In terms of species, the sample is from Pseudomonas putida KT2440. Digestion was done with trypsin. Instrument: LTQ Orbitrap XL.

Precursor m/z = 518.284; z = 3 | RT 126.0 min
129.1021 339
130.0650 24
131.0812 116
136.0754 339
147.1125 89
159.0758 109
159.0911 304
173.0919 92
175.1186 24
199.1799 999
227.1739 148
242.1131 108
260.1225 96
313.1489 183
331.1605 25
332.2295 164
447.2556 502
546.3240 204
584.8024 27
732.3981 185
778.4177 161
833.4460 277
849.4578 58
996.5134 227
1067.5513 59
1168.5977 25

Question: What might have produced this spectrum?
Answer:
1. LISATAYTWVN(deam)GKK, confident

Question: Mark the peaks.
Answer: 199.1799 -> a_2, 447.2556 -> y_4, 136.0754 -> Imm-Y, 129.1021 -> y_1-H2O, 159.0911 -> Imm-W, 833.4460 -> y_7, 996.5134 -> y_8, 546.3240 -> y_5, 732.3981 -> y_6, 332.2295 -> y_3, 227.1739 -> b_2, 131.0812 -> internal-SA-CO, 159.0758 -> internal-SA, 242.1131 -> internal-SAT-H2O, 260.1225 -> internal-SAT, 173.0919 -> internal-AT, 147.1125 -> y_1, 1067.5513 -> y_9, 584.8024 -> y_10++, 331.1605 -> internal-SATA, 1168.5977 -> y_10

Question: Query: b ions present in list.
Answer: b2.

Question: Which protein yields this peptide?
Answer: Uncharacterized protein (PP_3699, Q88GM2), residues 392 to 405.